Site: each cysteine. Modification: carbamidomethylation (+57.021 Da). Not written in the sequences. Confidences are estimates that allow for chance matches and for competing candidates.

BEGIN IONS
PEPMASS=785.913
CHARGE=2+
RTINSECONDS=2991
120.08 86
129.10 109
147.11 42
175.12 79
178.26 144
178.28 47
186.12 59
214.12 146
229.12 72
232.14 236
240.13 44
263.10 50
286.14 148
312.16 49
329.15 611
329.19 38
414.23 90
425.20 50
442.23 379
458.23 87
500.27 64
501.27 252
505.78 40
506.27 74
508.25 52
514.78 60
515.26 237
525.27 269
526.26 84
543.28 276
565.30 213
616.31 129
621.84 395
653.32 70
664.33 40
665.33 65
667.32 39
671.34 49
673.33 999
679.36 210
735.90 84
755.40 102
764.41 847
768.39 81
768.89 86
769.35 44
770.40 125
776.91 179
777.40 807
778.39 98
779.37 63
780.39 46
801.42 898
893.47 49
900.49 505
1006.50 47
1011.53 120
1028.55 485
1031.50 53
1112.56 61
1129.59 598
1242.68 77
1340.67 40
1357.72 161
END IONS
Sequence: (carb)-GIDLTQVKGTGPEGR
How sure: 0.90
PTMs: carbamylation on the N-terminus; Chemical formula: C65H111N21O24; Share of listed intensity explained: 75%; Cleavages seen: 13 of 14; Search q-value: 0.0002; Protein match: Dihydrolipoyllysine-residue acetyltransferase component of pyruvate dehydrogenase complex, mitochondrial (Dlat, Q8BMF4); Location: 364-378
Fragment ions: y1 +R at 175.12, y2 +G at 232.14, y4 +PE at 458.23, y5 +G at 515.26, y6 +T at 616.31, y7 +G at 673.33, y8 +K at 801.42, y9 +V at 900.49, y10 +Q at 1028.55, y10++ at 514.78, y11 +T at 1129.59, y11++ at 565.30, y12 +L at 1242.68, y12++ at 621.84, y13 +D at 1357.72, y13++ at 679.36, y14++ +I at 735.90, b2 +(carb)-GI at 214.12, b3 +D at 329.15, b4 +L at 442.23, b5 +T at 543.28, b6 +Q at 671.34, b7 +V at 770.40, y10-NH3 at 1011.53, y10-H2O++ at 505.78, y10-NH3++ at 506.27, y11-NH3 at 1112.56, y13-NH3 at 1340.67, b5-H2O at 525.27, b6-H2O at 653.32, a2 at 186.12, a4 at 414.23, prec-H2O++ at 776.91, prec-NH3++ at 777.40, int(ID) at 229.12

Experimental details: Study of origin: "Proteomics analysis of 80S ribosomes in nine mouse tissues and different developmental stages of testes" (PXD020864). Sample source (organism): Mus musculus. Digestion protease: trypsin. Instrument: Orbitrap Fusion Lumos; fragmentation: HCD.